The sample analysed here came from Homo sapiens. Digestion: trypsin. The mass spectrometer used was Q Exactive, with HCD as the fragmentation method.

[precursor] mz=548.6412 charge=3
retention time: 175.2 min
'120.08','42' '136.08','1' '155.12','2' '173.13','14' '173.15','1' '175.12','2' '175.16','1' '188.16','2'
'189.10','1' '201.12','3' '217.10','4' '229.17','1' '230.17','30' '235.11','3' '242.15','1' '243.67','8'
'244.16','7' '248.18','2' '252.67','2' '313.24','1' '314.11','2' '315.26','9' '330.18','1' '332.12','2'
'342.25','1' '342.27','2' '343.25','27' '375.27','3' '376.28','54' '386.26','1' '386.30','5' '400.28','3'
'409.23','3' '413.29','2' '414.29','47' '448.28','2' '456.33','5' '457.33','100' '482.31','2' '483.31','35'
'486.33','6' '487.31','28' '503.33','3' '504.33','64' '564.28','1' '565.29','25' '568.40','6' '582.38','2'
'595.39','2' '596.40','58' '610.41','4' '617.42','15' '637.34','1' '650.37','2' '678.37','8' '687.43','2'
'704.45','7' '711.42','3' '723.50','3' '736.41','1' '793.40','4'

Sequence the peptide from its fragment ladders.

From precursor m/z 548.6412 and charge 3+, the neutral mass comes to 1642.902 Da.

Stepping through the y ions from the C-terminus, beginning from water plus a proton (19.018):
y1 376.28: +357.26 = K(+229.16)
y2 504.33: +128.05 = Q
y3 617.42: +113.09 = L/I
y4 704.45: +87.03 = S
Spacing between the final y ion and MH+: 939.46 = residues left unassigned

b ions in order from the N-terminus, measured from a proton (1.007):
b1 343.25: +342.24 = L/I with the terminal +229.16
b2 414.29: +71.04 = A
b3 565.29: +151.00 = C(+47.98)
b4 678.37: +113.08 = L/I
b5 793.40: +115.03 = D

Across the two ladders, b 793.40 to the complement of y 704.45: 147.07 = F

The peptide matched here is [TMT6plex]-IAC[Trioxidation]LDFSLQK[TMT6plex]; its mass is calculated as 1642.901 Da. The ladders do not distinguish L from I.

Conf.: 90%
Peaks accounted for: F immonium (120.08), int SL-CO (173.13), int SL (201.12), int FS-H2O (217.10), cleaved tag (230.17), int FS (235.11), int LQ (242.15), y2-NH3²⁺ (244.16), y2²⁺ (252.67), a1 (315.26), b1 (343.25), y1 (376.28), a2 (386.30), b2 (414.29), y2-H2O (486.33), y2-NH3 (487.31), y2 (504.33), b3 (565.29), y3 (617.42), a4 (650.37), b4 (678.37), y4-NH3 (687.43), y4 (704.45), b5 (793.40)